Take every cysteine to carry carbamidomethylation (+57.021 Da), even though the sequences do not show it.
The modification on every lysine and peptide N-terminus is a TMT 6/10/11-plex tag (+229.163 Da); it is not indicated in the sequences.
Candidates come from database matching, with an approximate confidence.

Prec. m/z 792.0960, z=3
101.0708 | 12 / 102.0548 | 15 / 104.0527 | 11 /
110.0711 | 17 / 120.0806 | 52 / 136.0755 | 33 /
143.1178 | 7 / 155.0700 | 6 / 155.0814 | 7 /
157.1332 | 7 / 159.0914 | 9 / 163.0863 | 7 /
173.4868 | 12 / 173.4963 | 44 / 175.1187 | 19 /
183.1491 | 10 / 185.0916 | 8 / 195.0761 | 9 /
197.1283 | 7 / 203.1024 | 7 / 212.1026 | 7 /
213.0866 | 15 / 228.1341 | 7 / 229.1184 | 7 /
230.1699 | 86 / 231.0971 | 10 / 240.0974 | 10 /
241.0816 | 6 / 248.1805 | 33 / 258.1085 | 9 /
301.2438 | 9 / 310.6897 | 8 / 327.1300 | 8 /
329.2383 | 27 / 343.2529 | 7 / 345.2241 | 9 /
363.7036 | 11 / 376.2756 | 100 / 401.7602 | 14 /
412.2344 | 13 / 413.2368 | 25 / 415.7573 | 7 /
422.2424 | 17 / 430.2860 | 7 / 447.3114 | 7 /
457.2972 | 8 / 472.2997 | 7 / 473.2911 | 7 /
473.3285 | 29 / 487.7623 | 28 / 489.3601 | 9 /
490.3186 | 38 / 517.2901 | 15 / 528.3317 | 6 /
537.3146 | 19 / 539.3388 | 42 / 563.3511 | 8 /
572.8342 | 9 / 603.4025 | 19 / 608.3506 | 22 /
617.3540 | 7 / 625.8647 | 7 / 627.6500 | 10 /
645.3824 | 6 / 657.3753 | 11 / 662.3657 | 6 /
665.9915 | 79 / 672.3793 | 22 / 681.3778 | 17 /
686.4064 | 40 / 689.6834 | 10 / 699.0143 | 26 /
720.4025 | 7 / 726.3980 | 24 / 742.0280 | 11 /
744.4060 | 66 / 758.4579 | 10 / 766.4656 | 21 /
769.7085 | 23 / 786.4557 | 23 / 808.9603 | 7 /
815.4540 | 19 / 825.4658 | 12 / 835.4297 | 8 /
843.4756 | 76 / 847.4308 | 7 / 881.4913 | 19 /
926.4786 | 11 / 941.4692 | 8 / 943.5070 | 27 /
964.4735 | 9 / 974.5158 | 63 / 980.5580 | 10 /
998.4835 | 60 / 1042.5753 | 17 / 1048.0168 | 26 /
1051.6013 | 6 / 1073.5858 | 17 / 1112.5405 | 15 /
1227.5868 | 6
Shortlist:
1. VQAESVMVSTAVQEFYK - firm
Modifications: only the fixed ones; Chemical formula: C101[13C]8H174N22[15N]2O32S; Precursor mass error: +0.2 ppm; Intensity explained: 42%; Bond coverage: 14 of 16; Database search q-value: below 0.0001; Residues the ladder does not order: S9-A11
Labelled peaks: Q immonium 101.0708, E immonium 102.0548, M immonium 104.0527, F immonium 120.0806, Y immonium 136.0755, whole tag 230.1699, a1 301.2438, b1 329.2383, y1 376.2756, b2 457.2972, b3 528.3317, y2 539.3388, b4 657.3753, y3 686.4064, b5-H2O 726.3980, b5 744.4060, y4 815.4540, b6-H2O 825.4658, b6 843.4756, y5-NH3 926.4786, y5 943.5070, b7 974.5158, y6 1042.5753, b8 1073.5858

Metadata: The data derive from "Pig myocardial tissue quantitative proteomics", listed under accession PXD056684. Derived from Sus scrofa domesticus. Conditions of this sample: strain: Large White; material: myocardial tissue. Digestion was done with trypsin. Instrument: Orbitrap Fusion, HCD.